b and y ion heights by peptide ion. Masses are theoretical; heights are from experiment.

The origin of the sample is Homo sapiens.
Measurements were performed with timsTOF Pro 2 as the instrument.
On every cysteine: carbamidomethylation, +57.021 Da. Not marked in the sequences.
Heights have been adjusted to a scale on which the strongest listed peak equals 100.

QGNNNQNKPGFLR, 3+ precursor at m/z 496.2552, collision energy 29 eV
288.203	20	y_2
295.176	27	y_5++
359.224	25	y_6++
416.245	4	y_7++
480.275	28	y_8++
492.293	40	y_4
528.216	12	b_5
537.296	18	y_9++
589.346	100	y_5
594.318	2	y_10++
600.281	17	b_11++
651.339	13	y_11++
656.275	16	b_6
679.850	21	y_12++
717.441	17	y_6
831.484	7	y_7
959.542	11	y_8

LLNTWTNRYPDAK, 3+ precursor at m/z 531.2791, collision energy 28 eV
430.230	38	y_4
482.746	86	y_8++
575.786	56	y_9++
626.309	93	y_10++
683.331	100	y_11++
739.873	69	y_12++
749.394	50	y_6
964.485	39	y_8
1150.564	15	y_9

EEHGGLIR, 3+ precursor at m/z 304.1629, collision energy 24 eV
288.203	100	y_2
401.287	91	y_3
453.173	62	b_4
458.309	80	y_4
515.330	88	y_5

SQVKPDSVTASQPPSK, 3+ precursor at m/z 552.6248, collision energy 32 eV
234.145	60	y_2
331.198	70	y_3
428.250	58	y_4
540.314	40	b_5
556.309	39	y_5
643.341	84	y_6
655.341	43	b_6
714.378	45	y_7
742.373	68	b_7
815.426	100	y_8
841.441	64	b_8
914.494	45	y_9
942.489	34	b_9

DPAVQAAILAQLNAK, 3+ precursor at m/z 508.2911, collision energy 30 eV
284.124	33	b_3
332.193	41	y_3
383.193	36	b_4
445.277	44	y_4
511.251	100	b_5
573.336	33	y_5
582.288	39	b_6
644.373	46	y_6
653.325	48	b_7
757.457	74	y_7
766.409	37	b_8
870.541	23	y_8

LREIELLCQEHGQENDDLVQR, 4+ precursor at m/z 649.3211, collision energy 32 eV
258.169	4	y_4++
303.178	36	y_2
377.727	25	b_6++
402.246	86	y_3
512.319	80	b_4
515.330	62	y_4
578.313	9	b_9++
630.357	49	y_5
641.362	67	b_5
655.808	61	y_11++
711.364	55	b_11++
720.329	44	y_12++
739.875	57	b_12++
745.384	100	y_6
754.446	59	b_6
784.358	57	y_13++
803.904	46	b_13++
859.427	41	y_7
864.374	64	y_14++
867.530	42	b_7
920.916	57	y_15++
925.447	52	b_15++
1027.560	49	b_8
1040.474	43	b_17++
1284.662	4	b_10

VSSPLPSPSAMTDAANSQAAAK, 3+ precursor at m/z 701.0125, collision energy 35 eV
360.224	23	y_4
484.277	65	b_5
488.283	46	y_5
524.257	85	y_11++
575.315	40	y_6
581.329	46	b_6
689.358	100	y_7
717.338	58	y_15++
760.395	51	y_8
765.414	52	b_8
809.380	10	y_17++
831.432	28	y_9
852.446	33	b_9
923.483	48	b_10
946.459	29	y_10
1047.506	21	y_11
1178.547	40	y_12
1270.598	10	b_13
1341.635	29	b_14

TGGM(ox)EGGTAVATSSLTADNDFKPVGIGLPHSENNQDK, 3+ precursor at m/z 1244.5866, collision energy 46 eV
549.197	76	b_6
754.379	99	y_14++
778.304	88	b_9
948.409	96	b_11
1068.470	100	y_9
1238.576	59	y_11
1428.194	49	y_27++

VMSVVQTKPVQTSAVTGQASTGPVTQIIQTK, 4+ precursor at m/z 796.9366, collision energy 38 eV
248.160	75	y_2
318.148	30	b_3
376.219	56	y_3
489.303	39	y_4
514.311	42	y_9++
516.285	33	b_5
542.822	83	y_10++
593.346	34	y_11++
602.387	100	y_5
730.446	47	y_6
778.429	70	b_15++
815.444	55	y_16++
831.493	46	y_7
873.486	29	b_8
921.493	63	b_18++
930.562	24	y_8
957.012	65	b_19++
970.539	47	b_9
1027.615	45	y_9
1069.607	45	b_10
1084.636	65	y_10
1108.100	11	y_22++
1185.684	45	y_11
1272.716	37	y_12
1555.851	17	b_15

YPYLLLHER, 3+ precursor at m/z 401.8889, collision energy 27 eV
261.123	68	b_2
304.162	63	y_2
334.198	78	y_5++
441.220	30	y_3
520.798	78	y_8++
537.271	5	b_4
554.305	74	y_4
650.355	61	b_5
667.389	39	y_5
763.439	56	b_6
780.473	100	y_6
943.536	53	y_7